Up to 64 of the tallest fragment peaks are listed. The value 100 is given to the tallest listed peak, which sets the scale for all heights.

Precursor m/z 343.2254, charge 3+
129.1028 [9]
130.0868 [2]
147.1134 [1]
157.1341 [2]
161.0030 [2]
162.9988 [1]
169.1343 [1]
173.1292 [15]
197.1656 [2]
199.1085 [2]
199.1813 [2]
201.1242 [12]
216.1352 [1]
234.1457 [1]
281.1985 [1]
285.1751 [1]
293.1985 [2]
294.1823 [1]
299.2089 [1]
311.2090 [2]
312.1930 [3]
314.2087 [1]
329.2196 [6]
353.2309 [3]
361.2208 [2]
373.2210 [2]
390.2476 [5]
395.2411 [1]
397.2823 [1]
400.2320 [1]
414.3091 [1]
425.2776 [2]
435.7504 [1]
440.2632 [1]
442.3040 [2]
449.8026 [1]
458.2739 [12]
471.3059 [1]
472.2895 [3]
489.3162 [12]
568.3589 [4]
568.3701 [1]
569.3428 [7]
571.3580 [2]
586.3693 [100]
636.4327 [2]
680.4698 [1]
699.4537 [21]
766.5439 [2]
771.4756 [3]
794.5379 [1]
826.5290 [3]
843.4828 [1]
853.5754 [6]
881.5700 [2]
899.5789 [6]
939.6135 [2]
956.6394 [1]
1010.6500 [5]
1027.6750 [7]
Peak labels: y1 147.1134, y2 234.1457, y3 390.2476, y4 489.3162, y5 586.3693, y6 699.4537, y8 899.5789, b2 216.1352, b3 329.2196, b4 442.3040, y1-H2O 129.1028, y1-NH3 130.0868, y3-NH3 373.2210, y4-H2O 471.3059, y4-NH3 472.2895, y5-H2O 568.3589, y5-NH3 569.3428, y5-NH3^2 285.1751, b2-NH3 199.1085, b3-H2O 311.2090, b3-NH3 312.1930, b4-NH3 425.2776, a4 414.3091, internal SL-CO 173.1292, internal SL 201.1242, internal SLL 314.2087, internal PVR 353.2309, internal PVRS 440.2632
ID: KSLLPVRSK
Confidence: secure
Other contenders: none found
Mods: none; Calculated mass: 1026.6550 Da; Precursor error: -0.6 ppm; Cleavages seen: 8 of 8

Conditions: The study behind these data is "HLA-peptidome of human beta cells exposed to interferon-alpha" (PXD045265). In terms of species, the sample is from Homo sapiens. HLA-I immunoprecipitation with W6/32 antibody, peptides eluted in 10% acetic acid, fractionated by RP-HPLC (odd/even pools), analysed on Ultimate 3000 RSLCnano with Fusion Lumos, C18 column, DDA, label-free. Sample conditions: strain: ECN90 beta-cell line; material: pancreatic beta cells; treatment: interferon-alpha; fraction: even HPLC fractions pool. Was there a digestion step? No, the peptides were measured without protease treatment.